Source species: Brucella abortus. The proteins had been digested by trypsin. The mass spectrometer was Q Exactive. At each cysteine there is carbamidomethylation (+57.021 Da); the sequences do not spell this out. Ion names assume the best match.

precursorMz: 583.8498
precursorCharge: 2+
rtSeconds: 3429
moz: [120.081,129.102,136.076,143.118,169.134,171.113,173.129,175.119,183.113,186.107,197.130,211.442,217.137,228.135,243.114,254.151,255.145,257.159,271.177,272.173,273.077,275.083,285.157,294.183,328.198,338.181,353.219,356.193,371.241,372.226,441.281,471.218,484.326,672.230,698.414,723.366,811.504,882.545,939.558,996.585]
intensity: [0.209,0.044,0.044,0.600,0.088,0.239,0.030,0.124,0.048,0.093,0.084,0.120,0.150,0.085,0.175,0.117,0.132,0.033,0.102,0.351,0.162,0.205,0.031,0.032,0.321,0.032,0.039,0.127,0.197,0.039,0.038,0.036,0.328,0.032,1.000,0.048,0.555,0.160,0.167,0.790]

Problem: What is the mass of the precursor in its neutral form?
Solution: It comes to 1165.685 Da, via (m/z − 1.00728) × 2.

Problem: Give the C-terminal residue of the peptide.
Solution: That is arginine (R).

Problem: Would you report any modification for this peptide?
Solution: None.

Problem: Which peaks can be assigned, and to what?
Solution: 143.118: a2+, 169.134: internal-VP-CO, 171.113: b2+, 175.119: y1+, 197.130: internal-VP, 228.135: b3+, 255.145: y2-NH3+, 257.159: a4+, 272.173: y2+, 285.157: b4+, 328.198: a5+, 338.181: b5-H2O+, 356.193: b5+, 371.241: y3+, 484.326: y4+, 698.414: y6+, 811.504: y7+, 882.545: y8+, 939.558: y9+, 996.585: y10+

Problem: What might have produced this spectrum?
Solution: GLGGAIDVIVPR (99%)

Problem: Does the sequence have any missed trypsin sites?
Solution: Missed sites: 0.

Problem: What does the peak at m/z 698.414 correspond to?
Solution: Peak at m/z 698.414, assigned y6+: the last 6 residues (DVIVPR), charge 1+.

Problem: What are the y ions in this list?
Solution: y1, y2, y3, y4, y6, y7, y8, y9 and y10.

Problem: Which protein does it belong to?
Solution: Gamma-glutamyl phosphate reductase (proA, Q57B47), residues 197 to 208.